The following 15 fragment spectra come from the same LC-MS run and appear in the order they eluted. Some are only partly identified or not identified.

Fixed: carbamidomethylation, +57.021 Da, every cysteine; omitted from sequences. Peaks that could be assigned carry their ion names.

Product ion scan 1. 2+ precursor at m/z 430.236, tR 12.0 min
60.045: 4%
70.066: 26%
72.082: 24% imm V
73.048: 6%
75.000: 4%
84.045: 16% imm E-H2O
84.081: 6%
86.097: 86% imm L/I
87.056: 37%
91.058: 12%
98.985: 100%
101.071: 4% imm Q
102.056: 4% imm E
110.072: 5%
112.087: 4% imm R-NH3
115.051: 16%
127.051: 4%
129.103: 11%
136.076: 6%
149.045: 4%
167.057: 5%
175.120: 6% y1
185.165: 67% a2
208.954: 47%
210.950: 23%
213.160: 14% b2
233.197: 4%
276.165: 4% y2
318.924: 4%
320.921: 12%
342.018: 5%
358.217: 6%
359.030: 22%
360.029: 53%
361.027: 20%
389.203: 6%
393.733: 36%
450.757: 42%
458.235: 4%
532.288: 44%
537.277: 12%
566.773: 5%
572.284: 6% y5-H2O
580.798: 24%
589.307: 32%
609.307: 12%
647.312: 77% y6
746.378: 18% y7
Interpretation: IVGGQETR (tentative, 55%)

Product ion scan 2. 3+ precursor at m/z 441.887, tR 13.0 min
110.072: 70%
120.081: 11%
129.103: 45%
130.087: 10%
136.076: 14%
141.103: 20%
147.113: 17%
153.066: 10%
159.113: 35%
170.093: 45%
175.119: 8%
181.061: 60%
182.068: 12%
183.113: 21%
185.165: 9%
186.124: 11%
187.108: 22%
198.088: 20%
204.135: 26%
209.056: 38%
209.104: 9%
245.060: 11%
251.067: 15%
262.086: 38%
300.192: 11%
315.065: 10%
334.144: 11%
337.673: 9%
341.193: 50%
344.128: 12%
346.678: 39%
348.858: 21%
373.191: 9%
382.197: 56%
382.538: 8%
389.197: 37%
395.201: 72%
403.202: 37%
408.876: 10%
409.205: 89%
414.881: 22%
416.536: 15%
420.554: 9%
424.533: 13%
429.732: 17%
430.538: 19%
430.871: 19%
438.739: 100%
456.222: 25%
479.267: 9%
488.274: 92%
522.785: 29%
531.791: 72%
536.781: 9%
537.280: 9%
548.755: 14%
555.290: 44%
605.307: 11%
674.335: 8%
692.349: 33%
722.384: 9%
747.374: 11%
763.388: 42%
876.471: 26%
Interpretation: no reliable match

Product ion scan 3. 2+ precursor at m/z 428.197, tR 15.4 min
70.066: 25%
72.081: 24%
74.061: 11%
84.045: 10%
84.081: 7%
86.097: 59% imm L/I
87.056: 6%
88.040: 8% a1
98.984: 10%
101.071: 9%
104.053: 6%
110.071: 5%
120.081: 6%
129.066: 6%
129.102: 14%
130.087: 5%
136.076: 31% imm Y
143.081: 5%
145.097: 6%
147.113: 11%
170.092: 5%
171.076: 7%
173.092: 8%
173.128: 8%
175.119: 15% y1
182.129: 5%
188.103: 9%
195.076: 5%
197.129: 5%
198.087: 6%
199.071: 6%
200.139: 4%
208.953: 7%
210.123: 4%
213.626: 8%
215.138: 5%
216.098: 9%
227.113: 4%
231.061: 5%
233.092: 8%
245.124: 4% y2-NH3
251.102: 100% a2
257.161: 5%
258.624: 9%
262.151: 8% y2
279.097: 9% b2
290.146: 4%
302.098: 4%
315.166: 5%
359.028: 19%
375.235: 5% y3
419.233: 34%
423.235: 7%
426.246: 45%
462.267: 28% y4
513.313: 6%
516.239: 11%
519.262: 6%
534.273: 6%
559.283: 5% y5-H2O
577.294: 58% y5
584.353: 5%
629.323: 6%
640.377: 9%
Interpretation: DYDSISR (good, 90%)
Modified residues: none | Theoretical neutral mass: 854.3770 Da | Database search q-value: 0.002

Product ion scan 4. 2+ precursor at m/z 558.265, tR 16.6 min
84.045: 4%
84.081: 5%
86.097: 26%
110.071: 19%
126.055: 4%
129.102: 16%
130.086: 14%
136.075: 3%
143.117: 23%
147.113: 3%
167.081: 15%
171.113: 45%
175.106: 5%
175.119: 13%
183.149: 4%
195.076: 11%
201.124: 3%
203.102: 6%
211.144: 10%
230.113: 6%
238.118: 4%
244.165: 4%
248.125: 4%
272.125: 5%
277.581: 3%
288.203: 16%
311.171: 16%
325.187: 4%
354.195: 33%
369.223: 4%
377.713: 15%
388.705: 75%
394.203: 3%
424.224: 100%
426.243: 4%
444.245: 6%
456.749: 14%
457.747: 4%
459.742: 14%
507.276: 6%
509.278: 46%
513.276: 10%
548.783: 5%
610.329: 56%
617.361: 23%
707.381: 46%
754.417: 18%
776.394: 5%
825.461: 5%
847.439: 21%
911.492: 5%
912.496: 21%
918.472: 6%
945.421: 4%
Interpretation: unknown

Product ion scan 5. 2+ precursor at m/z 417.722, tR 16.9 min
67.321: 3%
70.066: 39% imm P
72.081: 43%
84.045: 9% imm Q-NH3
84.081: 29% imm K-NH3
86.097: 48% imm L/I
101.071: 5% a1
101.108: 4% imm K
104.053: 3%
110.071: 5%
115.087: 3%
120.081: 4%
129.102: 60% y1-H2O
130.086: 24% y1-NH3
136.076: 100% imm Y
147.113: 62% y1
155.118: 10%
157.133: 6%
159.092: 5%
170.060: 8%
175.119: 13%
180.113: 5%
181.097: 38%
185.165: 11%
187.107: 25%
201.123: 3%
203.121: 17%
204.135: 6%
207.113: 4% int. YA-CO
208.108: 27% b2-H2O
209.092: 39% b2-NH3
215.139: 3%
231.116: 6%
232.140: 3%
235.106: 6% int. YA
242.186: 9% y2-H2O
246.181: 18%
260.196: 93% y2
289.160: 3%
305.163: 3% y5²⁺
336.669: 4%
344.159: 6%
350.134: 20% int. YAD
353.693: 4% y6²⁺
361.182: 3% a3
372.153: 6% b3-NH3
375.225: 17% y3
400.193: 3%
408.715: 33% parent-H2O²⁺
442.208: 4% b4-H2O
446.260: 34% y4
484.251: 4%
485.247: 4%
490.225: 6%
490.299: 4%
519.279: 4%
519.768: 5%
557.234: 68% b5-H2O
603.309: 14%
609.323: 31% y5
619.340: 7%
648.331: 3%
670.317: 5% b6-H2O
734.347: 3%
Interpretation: QPYADLK (firm, 98%)
Modified residues: none | Theoretical neutral mass: 833.4283 Da | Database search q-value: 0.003

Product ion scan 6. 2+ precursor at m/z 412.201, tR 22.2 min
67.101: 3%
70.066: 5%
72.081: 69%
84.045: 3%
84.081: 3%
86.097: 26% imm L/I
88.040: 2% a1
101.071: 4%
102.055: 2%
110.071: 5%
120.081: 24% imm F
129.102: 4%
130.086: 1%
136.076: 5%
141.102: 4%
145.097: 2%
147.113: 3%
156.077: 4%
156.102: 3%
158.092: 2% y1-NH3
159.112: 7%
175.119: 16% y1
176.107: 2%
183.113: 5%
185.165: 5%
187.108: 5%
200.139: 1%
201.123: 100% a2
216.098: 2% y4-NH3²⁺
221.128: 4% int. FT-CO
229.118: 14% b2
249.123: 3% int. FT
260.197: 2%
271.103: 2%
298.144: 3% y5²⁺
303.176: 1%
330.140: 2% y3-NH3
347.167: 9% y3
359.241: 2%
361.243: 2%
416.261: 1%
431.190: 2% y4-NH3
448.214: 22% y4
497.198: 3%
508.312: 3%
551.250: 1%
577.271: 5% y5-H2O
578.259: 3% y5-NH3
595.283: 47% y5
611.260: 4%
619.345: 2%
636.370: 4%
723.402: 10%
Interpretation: DIFTGDR (fair, 70%)

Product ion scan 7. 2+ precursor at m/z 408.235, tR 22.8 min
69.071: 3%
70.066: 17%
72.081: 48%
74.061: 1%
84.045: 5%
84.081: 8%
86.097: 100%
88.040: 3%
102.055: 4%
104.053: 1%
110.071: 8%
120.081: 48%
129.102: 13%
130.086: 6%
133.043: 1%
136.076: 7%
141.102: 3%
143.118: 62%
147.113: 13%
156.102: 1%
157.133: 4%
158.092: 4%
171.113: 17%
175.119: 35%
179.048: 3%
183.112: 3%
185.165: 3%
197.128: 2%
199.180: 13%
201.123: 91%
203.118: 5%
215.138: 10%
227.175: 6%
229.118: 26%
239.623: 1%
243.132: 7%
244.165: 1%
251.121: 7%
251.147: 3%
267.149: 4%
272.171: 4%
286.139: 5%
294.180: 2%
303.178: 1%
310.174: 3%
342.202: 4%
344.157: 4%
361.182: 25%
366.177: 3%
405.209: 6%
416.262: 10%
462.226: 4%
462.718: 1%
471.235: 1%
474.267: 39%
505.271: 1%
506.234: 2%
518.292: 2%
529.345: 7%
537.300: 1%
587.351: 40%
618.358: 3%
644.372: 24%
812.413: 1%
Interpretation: no confident match

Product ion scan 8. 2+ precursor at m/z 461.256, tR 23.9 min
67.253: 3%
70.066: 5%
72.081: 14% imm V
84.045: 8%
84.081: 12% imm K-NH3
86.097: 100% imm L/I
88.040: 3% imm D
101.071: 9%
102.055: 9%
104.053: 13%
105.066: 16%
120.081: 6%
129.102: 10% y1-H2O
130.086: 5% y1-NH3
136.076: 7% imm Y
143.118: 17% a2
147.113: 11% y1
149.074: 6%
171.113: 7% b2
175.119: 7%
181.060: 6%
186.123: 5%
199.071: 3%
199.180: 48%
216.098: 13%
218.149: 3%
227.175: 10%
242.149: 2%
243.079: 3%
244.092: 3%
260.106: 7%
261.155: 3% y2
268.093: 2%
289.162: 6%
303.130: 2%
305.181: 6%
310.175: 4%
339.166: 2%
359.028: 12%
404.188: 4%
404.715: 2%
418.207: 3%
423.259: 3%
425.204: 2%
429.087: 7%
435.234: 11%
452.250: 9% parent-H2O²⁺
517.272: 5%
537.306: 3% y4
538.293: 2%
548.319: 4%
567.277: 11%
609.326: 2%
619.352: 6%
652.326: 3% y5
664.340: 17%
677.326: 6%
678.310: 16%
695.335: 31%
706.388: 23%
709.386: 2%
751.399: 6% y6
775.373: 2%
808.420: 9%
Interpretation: AVVDYLNK (fair, 70%)

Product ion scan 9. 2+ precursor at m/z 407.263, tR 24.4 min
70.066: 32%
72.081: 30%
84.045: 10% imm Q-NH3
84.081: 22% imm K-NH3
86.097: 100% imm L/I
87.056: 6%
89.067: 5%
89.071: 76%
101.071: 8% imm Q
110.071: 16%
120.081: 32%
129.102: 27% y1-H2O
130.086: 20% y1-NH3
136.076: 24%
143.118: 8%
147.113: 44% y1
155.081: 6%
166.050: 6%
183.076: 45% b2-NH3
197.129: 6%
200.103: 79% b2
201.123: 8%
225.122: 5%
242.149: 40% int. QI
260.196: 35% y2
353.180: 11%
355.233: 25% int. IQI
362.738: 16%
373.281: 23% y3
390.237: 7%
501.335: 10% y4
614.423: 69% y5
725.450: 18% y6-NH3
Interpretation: AQIQILK (good, 95%)
Modified residues: none | Theoretical neutral mass: 812.5120 Da | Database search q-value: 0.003

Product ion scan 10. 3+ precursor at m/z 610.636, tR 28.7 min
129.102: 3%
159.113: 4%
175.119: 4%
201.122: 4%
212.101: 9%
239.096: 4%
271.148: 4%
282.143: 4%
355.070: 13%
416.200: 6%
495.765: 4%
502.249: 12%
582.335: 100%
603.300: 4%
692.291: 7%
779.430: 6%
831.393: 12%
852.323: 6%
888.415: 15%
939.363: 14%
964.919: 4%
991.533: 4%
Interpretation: none found

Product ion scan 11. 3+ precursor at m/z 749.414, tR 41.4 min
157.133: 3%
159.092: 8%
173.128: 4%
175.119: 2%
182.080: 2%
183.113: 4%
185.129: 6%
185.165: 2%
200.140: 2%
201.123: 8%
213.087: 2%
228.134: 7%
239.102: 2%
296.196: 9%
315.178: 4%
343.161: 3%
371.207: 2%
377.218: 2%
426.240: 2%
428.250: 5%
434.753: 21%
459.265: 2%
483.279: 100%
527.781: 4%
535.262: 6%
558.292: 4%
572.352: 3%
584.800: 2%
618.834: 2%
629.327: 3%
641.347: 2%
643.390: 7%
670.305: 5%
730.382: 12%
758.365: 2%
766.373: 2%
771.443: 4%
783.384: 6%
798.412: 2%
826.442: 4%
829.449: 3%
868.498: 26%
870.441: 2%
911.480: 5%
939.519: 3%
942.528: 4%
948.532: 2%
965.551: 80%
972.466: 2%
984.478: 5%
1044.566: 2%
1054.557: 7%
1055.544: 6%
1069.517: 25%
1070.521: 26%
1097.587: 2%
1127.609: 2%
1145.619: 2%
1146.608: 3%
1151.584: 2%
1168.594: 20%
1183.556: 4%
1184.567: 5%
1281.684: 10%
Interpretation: unknown

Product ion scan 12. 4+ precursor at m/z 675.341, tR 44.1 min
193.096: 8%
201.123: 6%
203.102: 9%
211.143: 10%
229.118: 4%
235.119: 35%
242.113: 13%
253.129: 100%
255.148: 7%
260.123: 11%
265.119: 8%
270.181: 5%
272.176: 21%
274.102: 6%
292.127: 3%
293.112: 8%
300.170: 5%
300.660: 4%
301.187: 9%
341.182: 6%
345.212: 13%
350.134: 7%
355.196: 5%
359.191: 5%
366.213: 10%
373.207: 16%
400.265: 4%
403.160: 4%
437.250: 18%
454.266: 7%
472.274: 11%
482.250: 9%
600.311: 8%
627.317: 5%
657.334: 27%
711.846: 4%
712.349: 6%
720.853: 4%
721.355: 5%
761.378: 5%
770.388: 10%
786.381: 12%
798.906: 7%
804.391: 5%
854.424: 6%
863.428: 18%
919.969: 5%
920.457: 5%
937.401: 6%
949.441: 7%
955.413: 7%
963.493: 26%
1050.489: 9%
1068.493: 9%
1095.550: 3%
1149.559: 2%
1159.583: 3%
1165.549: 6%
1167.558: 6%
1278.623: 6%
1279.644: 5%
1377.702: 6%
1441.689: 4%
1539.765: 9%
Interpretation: none found

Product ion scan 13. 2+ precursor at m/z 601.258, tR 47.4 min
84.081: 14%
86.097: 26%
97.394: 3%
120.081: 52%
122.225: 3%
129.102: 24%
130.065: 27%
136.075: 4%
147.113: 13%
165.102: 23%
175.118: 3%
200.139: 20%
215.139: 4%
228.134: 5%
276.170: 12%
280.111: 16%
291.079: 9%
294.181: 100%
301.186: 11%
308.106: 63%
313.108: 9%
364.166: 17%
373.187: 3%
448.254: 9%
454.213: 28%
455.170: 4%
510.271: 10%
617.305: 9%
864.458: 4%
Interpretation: not identified

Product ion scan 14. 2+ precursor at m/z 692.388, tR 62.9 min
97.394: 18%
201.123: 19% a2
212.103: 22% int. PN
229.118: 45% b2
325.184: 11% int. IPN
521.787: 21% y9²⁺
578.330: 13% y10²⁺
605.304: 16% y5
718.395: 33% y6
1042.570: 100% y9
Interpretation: DIIPNILEAMVR (good, 90%)
Modified residues: none | Theoretical neutral mass: 1382.7592 Da | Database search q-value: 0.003

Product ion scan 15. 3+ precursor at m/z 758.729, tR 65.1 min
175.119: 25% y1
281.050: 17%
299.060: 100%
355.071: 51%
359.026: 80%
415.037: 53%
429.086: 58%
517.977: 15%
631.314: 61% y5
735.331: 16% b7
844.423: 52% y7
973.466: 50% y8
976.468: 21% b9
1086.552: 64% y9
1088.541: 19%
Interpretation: FDVNTSAIQVLIENVNNLDR (good, 90%)
Modified residues: none | Theoretical neutral mass: 2273.1652 Da | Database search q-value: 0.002

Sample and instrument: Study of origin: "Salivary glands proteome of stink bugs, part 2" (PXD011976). The analysed material came from Nezara viridula. Conditions of this sample: material: salivary glands; sex and stage: mature female; extract: soluble protein extract, trypsin digest. For digestion, trypsin was used. Acquired on Q Exactive Plus.